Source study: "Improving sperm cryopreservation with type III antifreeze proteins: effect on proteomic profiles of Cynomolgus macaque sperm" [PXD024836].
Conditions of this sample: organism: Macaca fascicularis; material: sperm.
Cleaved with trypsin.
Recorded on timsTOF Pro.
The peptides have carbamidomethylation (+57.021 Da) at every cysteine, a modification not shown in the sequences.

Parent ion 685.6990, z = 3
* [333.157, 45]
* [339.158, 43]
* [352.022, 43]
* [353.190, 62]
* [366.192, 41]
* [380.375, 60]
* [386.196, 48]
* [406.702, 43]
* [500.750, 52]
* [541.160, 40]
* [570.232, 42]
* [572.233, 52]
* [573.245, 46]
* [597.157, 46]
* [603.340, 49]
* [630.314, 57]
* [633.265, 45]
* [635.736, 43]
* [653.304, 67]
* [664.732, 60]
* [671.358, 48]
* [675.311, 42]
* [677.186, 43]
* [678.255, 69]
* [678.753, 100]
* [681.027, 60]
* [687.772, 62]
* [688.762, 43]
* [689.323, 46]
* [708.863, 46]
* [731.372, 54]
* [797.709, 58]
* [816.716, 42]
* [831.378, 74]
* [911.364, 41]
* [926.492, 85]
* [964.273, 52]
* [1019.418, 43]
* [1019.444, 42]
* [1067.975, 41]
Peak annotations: no ion series assigned
Best hit: none found
Precursor neutral mass: 2054.075 Da